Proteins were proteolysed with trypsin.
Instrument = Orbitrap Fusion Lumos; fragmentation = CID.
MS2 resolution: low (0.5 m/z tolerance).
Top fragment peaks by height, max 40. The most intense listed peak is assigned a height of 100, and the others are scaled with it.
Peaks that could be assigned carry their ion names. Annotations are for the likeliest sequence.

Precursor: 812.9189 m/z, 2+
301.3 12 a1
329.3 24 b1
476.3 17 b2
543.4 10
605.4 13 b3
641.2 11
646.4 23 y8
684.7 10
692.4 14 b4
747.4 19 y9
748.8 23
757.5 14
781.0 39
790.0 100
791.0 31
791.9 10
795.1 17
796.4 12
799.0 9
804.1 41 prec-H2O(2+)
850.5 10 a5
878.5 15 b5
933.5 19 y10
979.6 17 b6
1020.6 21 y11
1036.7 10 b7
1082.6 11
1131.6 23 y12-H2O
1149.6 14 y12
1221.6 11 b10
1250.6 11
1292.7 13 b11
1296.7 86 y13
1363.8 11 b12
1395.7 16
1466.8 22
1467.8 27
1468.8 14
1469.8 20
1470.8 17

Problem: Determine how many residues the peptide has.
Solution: 14 residues in total.

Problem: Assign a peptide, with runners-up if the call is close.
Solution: (tmt)-VFT(fo)SWTGGGAAASR, 90%

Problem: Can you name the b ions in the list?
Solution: b1, b2, b3, b4, b5, b6, b7, b10, b11 and b12.

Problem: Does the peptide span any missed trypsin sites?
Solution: No, none.